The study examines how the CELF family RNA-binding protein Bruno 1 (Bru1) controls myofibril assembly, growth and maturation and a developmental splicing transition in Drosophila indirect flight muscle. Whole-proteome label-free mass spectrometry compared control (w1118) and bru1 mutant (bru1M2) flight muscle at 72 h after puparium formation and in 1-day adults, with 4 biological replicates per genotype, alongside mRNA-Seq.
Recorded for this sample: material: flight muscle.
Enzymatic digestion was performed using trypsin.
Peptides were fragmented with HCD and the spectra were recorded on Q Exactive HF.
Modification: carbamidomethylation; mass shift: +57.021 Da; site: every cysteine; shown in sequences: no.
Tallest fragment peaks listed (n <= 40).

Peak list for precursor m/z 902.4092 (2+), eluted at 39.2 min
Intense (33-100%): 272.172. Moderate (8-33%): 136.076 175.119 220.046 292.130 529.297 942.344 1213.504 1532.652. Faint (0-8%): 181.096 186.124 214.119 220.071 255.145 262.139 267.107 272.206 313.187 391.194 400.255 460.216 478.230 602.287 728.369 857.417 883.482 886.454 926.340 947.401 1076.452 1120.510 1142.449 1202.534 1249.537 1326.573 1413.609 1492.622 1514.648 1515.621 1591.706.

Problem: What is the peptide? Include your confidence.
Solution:
1. YQVSIHETEDTNDPR - confident, 99%

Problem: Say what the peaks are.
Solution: {"Imm-Y": 136.08, "y1": 175.12, "y2-NH3": 255.15, "internal-HE": 267.11, "y2": 272.17, "b2": 292.13, "b3": 391.19, "b4-H2O": 460.22, "b4": 478.23, "y5": 602.29, "b6": 728.37, "b7": 857.42, "y8": 947.40, "y9": 1076.45, "b10": 1202.53, "y10": 1213.50, "y11": 1326.57, "y12": 1413.61, "b13-H2O": 1514.65, "b13-NH3": 1515.62, "b13": 1532.65}

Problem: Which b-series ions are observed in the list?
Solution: b2, b3, b4, b6, b7, b10 and b13.

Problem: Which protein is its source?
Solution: Sodium/potassium-transporting ATPase subunit alpha (Atpalpha, P13607), residues 506 to 520 (other genes whose proteins hold it: 4).

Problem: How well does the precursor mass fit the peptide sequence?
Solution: The deviation from the calculated m/z of 902.4108 is -1.8 ppm.